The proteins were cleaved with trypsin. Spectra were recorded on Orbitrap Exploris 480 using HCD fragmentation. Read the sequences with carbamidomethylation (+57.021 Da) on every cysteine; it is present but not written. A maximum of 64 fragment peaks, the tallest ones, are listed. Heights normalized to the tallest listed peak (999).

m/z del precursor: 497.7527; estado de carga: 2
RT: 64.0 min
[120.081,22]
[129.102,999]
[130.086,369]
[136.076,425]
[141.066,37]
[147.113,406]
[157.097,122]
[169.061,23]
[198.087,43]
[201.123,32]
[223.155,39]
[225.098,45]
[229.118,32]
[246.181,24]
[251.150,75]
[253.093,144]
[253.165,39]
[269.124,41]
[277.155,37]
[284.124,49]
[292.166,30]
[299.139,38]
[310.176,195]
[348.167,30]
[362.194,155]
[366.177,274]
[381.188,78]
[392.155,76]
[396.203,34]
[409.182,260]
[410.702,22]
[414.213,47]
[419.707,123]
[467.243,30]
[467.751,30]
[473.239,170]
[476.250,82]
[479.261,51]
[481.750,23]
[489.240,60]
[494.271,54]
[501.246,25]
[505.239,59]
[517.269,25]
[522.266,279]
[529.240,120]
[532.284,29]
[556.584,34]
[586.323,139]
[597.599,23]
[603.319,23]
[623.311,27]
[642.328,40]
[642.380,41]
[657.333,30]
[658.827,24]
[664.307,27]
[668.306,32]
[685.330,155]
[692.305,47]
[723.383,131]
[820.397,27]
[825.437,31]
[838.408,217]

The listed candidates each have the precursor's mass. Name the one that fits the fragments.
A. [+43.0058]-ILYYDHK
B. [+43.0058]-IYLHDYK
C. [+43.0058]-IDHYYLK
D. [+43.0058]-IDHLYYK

Choice D ([+43.0058]-IDHLYYK). b and y ions matched: 4 for A, 6 for B, 8 for C and 12 for D.

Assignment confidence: 0.90
Fragment ions:
m/z 129.10: a1
m/z 130.09: y1-17
m/z 136.08: immonium Y
m/z 147.11: y1
m/z 157.10: b1
m/z 223.16: internal-HL-28
m/z 225.10: internal-DH-28
m/z 251.15: internal-HL
m/z 253.09: internal-DH
m/z 277.16: internal-LY
m/z 292.17: y2-18
m/z 310.18: y2
m/z 362.19: y5^2
m/z 366.18: internal-DHL
m/z 381.19: a3
m/z 409.18: b3
m/z 410.70: y6-18^2
m/z 414.21: internal-HLY
m/z 419.71: y6^2
m/z 473.24: y3
m/z 489.24: parent-17^2
m/z 494.27: a4
m/z 522.27: b4
m/z 529.24: internal-DHLY
m/z 586.32: y4
m/z 657.33: a5
m/z 685.33: b5
m/z 723.38: y5
m/z 820.40: y6-18
m/z 838.41: y6